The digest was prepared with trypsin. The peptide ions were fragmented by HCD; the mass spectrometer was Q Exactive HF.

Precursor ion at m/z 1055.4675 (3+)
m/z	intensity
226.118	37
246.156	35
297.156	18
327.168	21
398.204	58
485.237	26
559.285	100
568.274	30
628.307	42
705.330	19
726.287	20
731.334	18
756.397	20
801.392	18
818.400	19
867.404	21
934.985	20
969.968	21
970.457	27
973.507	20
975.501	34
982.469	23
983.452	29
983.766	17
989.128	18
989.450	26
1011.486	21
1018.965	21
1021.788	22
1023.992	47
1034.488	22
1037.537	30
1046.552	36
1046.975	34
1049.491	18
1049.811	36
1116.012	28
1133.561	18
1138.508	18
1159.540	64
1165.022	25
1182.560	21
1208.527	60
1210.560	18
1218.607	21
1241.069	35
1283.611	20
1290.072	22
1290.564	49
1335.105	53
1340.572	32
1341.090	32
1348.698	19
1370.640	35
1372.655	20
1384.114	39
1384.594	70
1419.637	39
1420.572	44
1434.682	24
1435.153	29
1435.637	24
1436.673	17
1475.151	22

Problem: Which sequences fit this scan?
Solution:
* TPQASTYSYETSDLC(+71.04)YTAEKKS(+79.97)PSEAR (confidence 98%)

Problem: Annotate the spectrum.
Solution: y2 at 246.156; y5 at 559.285; y6 at 726.287; y8 at 982.469; y10 at 1182.560; y11 at 1283.611; y14^2 at 867.404; y17^2 at 1018.965; y19^2 at 1165.022; y20^2 at 1208.527; y21^2 at 1290.072; y22^2 at 1340.572; y23^2 at 1384.114; y24^2 at 1419.637; y26^3 at 1021.788; b3 at 327.168; b4 at 398.204; b5 at 485.237; y6-H3PO4 at 628.307; y7-H3PO4 at 756.397; y12-H3PO4 at 1348.698; y14-H3PO4^2 at 818.400; y17-H3PO4^2 at 969.968; y18-H3PO4^2 at 1034.488; y19-H3PO4^2 at 1116.012; y20-H3PO4^2 at 1159.540; y21-H3PO4^2 at 1241.069; y23-H3PO4^2 at 1335.105; y24-H3PO4^2 at 1370.640; y25-H3PO4^2 at 1434.682; y25-NH3^2 at 1475.151; b6-H2O at 568.274; b7-H2O at 731.334; precursor-NH3^3 at 1049.811; int(PQ) at 226.118; int(PQA) at 297.156; y21^2 M+1 at 1290.564